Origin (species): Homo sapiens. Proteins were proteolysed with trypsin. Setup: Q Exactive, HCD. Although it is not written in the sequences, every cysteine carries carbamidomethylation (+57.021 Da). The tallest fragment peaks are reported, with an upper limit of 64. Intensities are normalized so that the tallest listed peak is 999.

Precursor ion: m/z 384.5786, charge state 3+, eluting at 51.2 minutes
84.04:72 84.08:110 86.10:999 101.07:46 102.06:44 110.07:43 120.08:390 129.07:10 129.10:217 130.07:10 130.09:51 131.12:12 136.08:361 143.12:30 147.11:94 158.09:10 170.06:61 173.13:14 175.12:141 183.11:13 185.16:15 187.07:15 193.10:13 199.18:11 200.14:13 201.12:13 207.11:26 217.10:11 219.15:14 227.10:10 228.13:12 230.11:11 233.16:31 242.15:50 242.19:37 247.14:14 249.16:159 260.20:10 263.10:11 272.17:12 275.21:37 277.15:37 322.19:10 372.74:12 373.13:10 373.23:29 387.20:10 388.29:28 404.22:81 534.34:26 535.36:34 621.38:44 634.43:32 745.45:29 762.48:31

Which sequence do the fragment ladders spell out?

The 3+ precursor ion, m/z 384.5786, has neutral mass 1150.714 Da.

y series | from C-terminus | start H2O + H+ (19.018):
y1 147.11: +128.09 = K
y2 275.21: +128.10 = K
y3 388.29: +113.08 = L/I
y4 535.36: +147.07 = F
y5 634.43: +99.07 = V
y6 762.48: +128.05 = Q
Beyond the last y ion, up to the whole peptide (MH+): 389.24 = an open gap

The steps fix [389.24 Da]QVFLKK, where a mass stands for residues that they leave open. Read L as L or I.

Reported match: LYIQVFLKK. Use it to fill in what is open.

389.24: LYI, 389.231 by calculation
Whole peptide: calculated 1150.711 Da, measured 1150.714.

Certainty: high, 99%
Labelled peaks: 84.04 imm Q-NH3, 84.08 imm K-NH3, 86.10 imm L/I, 101.07 imm Q, 120.08 imm F, 129.10 y1-H2O, 130.09 y1-NH3, 136.08 imm Y, 147.11 y1, 200.14 internal QV-CO, 219.15 internal VF-CO, 228.13 internal QV, 242.15 internal IQ, 242.19 internal LK, 247.14 internal VF, 249.16 a2, 275.21 y2, 277.15 b2, 373.23 y6-NH3^2+, 388.29 y3, 535.36 y4, 634.43 y5, 745.45 y6-NH3, 762.48 y6